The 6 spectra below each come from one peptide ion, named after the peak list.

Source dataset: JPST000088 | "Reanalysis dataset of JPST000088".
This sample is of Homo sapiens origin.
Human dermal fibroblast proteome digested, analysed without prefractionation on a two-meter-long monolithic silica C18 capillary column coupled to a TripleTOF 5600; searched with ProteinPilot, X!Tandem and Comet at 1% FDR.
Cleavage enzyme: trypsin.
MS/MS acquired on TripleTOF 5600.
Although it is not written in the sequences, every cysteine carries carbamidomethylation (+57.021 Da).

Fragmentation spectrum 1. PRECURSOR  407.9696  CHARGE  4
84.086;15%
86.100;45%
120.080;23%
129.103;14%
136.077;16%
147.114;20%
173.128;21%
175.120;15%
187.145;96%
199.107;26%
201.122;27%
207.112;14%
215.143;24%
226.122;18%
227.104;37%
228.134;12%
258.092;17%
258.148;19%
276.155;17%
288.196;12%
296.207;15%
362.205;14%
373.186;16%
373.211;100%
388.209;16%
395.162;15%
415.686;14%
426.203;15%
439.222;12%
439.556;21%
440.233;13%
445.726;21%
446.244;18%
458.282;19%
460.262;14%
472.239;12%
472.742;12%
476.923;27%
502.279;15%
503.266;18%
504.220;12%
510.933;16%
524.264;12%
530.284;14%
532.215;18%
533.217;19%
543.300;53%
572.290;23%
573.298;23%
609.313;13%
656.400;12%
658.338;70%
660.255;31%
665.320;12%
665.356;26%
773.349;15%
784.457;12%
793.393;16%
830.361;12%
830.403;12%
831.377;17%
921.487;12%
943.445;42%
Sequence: VTLPCHHQLGLPEK (almost certain, 99%)
Molecular formula: C72H117N21O20S
Matched intensity: 28%
Cleavages seen: 8 of 13
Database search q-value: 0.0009
Fragment matches: y1-18 129.103 | y1 147.114 | a2 173.128 | b2 201.122 | y2-18 258.148 | y2 276.155 | y3 373.211 | y11(3+) 439.222 | y12(3+) 476.923 | b10(2+) 572.290 | y6 656.400 | y11(2+) 658.338 | int(PCHHQL) 773.349 | y7 784.457

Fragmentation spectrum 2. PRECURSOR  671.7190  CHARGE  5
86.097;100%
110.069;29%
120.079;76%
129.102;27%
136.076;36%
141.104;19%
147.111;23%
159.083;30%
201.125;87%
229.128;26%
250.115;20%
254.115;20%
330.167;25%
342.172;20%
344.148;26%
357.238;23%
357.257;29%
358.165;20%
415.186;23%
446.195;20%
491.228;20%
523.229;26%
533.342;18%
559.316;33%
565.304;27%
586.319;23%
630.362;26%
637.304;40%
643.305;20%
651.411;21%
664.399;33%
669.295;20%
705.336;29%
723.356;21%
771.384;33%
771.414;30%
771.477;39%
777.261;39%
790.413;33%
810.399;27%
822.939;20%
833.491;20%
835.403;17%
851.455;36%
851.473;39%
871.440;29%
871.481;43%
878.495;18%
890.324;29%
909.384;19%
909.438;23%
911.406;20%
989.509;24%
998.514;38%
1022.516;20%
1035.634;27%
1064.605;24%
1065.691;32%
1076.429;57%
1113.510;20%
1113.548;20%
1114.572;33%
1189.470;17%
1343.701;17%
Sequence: MYHDDDLADLVFPSSATADTSIFAGQNDPLK (highly likely, 90%)
Molecular formula: C147H220N36O52S
Matched intensity: 28%
Cleavages seen: 8 of 30
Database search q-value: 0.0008
Fragment matches: Imm-L/I 86.097 | Imm-H 110.069 | Imm-F 120.079 | y1-18 129.102 | Imm-Y 136.076 | y1 147.111 | int(DDL) 344.148 | y3 357.257 | int(DDLA) 415.186 | y5 586.319 | y7 771.414 | b6 777.261 | b7 890.324 | y9 989.509 | b10 1189.470

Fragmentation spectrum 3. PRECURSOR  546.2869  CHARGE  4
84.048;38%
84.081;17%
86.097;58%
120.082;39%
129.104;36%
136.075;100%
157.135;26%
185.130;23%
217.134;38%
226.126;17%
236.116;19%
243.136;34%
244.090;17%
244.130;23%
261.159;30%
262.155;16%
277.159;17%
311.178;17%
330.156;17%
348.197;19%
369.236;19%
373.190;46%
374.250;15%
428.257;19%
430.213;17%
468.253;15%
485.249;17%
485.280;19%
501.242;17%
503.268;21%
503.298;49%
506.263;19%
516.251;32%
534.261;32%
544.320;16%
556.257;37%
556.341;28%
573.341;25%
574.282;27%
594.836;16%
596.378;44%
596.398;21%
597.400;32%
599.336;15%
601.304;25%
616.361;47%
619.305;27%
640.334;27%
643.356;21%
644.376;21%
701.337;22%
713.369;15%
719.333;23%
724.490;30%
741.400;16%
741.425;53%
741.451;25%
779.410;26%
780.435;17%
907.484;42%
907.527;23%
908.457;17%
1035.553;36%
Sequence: ALYPSSVGQPFQGAYLEINK (highly likely, 90%)
Molecular formula: C101H152N24O30
Matched intensity: 39%
Cleavages seen: 8 of 19
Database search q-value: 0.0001
Fragment matches: Imm-K-17 84.081 | Imm-L/I 86.097 | Imm-F 120.082 | Imm-Y 136.075 | a2 157.135 | b2 185.130 | y4-18(2+) 243.136 | y2-17 244.130 | y2 261.159 | b3 348.197 | int(QPF) 373.190 | y4-18 485.280 | int(QPFQ) 501.242 | y5-17 599.336 | b6-18 601.304 | y5 616.361 | b6 619.305 | y11(2+) 640.334 | y8 907.484 | y9 1035.553

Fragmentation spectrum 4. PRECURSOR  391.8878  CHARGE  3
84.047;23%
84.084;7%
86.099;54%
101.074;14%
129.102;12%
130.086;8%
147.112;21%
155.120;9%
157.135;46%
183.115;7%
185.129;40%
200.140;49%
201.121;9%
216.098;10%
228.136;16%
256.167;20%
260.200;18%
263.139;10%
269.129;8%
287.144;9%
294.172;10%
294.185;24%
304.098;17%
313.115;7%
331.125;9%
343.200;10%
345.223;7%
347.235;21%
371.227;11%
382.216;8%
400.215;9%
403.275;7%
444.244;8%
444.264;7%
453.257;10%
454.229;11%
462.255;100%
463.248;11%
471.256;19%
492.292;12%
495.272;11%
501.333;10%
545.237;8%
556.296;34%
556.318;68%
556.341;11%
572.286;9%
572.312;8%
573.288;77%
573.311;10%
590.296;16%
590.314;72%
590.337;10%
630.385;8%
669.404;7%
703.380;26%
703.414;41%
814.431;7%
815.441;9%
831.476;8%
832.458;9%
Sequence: ALASQLQDSLK (almost certain, 99%)
Molecular formula: C50H88N14O18
Matched intensity: 51%
Cleavages seen: 9 of 10
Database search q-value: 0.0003
Fragment matches: Imm-L/I 86.099 | y1-18 129.102 | y1-17 130.086 | y1 147.112 | a2 157.135 | b2 185.129 | int(SQ) 216.098 | b3 256.167 | y2 260.200 | y5-17(2+) 287.144 | int(QDS-18) 313.115 | int(QDS) 331.125 | b4 343.200 | y3 347.235 | y4-18 444.244 | b5-17 454.229 | y4 462.255 | b5 471.256 | y9(2+) 495.272 | y5-18 572.312 | y5-17 573.288 | y5 590.314 | y7-17 814.431

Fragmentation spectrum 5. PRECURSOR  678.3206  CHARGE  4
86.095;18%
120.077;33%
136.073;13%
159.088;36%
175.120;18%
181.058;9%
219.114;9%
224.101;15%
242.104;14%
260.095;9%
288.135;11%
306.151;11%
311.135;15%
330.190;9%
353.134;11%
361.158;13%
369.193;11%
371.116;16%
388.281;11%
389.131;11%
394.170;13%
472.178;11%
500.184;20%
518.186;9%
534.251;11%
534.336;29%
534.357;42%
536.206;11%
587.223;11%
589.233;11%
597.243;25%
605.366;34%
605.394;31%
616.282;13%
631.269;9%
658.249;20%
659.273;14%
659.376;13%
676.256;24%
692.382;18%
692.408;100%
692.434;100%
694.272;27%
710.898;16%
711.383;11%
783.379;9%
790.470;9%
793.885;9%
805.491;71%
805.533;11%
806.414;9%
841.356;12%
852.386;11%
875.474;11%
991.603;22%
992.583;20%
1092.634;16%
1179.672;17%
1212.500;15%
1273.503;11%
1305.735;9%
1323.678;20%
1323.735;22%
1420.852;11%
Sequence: EDGSFSAFGNYDPSGSTWLSAFVLR (highly likely, 90%)
Molecular formula: C123H172N30O40
Matched intensity: 34%
Cleavages seen: 10 of 24
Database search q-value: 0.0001
Fragment matches: Imm-L/I 86.095 | Imm-Y 136.073 | y1 175.120 | b4-18 371.116 | b4 389.131 | b5-18 518.186 | y4 534.336 | b5 536.206 | y5 605.366 | b7-18 676.256 | y6 692.408 | b7 694.272 | y7 805.491 | y9 1092.634 | y10 1179.672

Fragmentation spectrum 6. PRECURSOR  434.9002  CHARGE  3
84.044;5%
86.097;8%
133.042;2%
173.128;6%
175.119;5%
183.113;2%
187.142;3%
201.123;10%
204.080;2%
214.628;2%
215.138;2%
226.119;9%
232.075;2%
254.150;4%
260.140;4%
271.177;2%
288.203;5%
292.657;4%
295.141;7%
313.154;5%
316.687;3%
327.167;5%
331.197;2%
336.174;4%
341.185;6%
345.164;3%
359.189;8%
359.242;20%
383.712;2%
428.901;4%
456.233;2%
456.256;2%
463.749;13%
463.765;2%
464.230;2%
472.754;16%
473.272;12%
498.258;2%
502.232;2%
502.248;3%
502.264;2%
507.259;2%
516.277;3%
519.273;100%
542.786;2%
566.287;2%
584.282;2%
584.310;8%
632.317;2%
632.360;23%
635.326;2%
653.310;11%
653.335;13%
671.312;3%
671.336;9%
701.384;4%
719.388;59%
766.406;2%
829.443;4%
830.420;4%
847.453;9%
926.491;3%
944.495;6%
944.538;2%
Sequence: VTASPQSLCALR (almost certain, 99%)
Molecular formula: C54H95N17O18S
Matched intensity: 85%
Cleavages seen: 10 of 11
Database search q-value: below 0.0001
Fragment matches: Imm-Q-17 84.044 | Imm-L/I 86.097 | Imm-C(cam) 133.042 | a2 173.128 | y1 175.119 | b2-18 183.113 | b2 201.123 | int(CA-28) 204.080 | int(PQ) 226.119 | int(CA) 232.075 | b3-18 254.150 | y4(2+) 260.140 | y2-17 271.177 | y2 288.203 | int(SPQ-18) 295.141 | int(SPQ) 313.154 | y5(2+) 316.687 | a4 331.197 | b4-18 341.185 | b4 359.189 | y3 359.242 | precursor-18(3+) 428.901 | y8-18(2+) 463.749 | y8(2+) 472.754 | y4-17 502.248 | y9-18(2+) 507.259 | y9(2+) 516.277 | y4 519.273 | y10-18(2+) 542.786 | b6-18 566.287 | b6 584.310 | y5 632.360 | b7-18 653.335 | b7 671.336 | y6-18 701.384 | y6 719.388 | b8-18 766.406 | y7-18 829.443 | y7-17 830.420 | y7 847.453 | y8-18 926.491 | y8 944.495